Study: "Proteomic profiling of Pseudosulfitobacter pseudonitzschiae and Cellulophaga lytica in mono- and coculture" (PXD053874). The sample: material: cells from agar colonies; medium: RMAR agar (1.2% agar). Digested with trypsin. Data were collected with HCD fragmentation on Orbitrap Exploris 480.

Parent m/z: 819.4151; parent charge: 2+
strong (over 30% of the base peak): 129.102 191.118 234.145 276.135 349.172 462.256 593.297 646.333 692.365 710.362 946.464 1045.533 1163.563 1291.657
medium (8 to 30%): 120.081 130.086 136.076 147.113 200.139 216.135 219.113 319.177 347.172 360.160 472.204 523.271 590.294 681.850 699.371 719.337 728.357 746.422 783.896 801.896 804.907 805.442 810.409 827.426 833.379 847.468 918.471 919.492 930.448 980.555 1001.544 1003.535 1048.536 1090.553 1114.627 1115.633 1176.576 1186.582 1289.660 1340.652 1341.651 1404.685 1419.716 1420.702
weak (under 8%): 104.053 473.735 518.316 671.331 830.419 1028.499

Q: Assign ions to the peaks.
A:
- 147.113: y1 +K
- 234.145: y2 +S
- 349.172: y3 +D
- 462.256: y4 +L
- 593.297: y5 +M
- 692.365: y6 +V
- 919.492: y8 +NI
- 1048.536: y9 +E
- 1163.563: y10 +D
- 1291.657: y11 +K
- 646.333: y11²⁺
- 681.850: y12²⁺ +A
- 1419.716: y13 +G
- 710.362: y13²⁺
- 783.896: y14²⁺ +F
- 219.113: b2 +AF
- 276.135: b3 +G
- 347.172: b4 +A
- 590.294: b6 +KD
- 719.337: b7 +E
- 833.379: b8 +N
- 946.464: b9 +I
- 473.735: b9²⁺
- 1045.533: b10 +V
- 523.271: b10²⁺
- 1176.576: b11 +M
- 1289.660: b12 +L
- 1404.685: b13 +D
- 129.102: y1-H2O
- 130.086: y1-NH3
- 216.135: y2-H2O
- 1028.499: b10-NH3
- 191.118: a2
- 319.177: a4
- 918.471: a9
- 810.409: parent-H2O²⁺
- 360.160: internal-MLD
- 472.204: internal-DENI
- 104.053: immonium M
- 120.081: immonium F

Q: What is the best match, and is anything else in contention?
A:
  AFGAKDENIVMLDSK (99%)
Another precursor seems to contribute: KAVGYINTPGIYSSEQVEGWKK, 3+, precursor 818.76. Ions: b2 200.139, b7 746.422, b8 847.468, b10 1001.544, y9 1090.553, b11 1114.627, y11 1340.652